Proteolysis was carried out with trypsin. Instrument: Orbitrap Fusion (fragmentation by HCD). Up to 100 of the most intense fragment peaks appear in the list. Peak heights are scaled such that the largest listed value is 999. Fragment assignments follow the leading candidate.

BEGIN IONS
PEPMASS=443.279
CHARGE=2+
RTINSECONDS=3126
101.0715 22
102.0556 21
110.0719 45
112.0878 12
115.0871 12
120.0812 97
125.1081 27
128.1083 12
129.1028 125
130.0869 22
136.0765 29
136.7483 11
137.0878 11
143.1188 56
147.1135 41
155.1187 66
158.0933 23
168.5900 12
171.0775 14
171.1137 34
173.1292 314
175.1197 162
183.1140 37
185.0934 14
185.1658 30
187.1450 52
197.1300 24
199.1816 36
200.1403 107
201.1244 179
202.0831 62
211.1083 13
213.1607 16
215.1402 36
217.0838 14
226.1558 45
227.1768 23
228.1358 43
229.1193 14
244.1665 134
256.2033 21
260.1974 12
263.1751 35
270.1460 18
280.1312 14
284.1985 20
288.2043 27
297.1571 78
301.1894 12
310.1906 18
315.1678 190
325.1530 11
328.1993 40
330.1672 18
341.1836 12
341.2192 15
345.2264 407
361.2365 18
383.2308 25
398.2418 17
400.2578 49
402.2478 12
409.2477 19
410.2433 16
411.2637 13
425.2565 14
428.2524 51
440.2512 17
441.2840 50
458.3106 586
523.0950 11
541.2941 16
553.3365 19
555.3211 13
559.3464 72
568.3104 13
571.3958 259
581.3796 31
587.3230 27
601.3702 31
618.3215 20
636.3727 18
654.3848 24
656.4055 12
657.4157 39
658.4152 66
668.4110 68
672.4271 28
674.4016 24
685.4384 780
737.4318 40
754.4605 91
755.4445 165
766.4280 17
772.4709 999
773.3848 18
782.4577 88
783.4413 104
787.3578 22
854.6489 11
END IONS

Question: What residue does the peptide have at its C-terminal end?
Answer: Arginine, symbol R.

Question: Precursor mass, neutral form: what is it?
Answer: It is 884.543 Da, since (m/z − 1.00728) × 2 gives that value.

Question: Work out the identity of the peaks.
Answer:
ion	m/z
immonium R-17	112.0878
int(LG-28)	143.1188
y1-17	158.0933
int(LG)	171.1137
a2	173.1292
y1	175.1197
b2-18	183.1140
int(LL-28)	199.1816
int(NL-28)	200.1403
b2	201.1244
int(SN)	202.0831
int(LL)	227.1768
int(NL)	228.1358
int(LLG)	284.1985
y2	288.2043
b3-18	297.1571
b3	315.1678
y3-17	328.1993
int(NLL)	341.2192
y3	345.2264
int(NLLG)	398.2418
a4	400.2578
b4-18	410.2433
b4	428.2524
y4-17	441.2840
y4	458.3106
y5	571.3958
y6-17	668.4110
y6	685.4384
y7-18	754.4605
y7-17	755.4445
y7	772.4709

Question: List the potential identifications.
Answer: LSNLLGIR
ID confidence: 0.99

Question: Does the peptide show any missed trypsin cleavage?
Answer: It has none.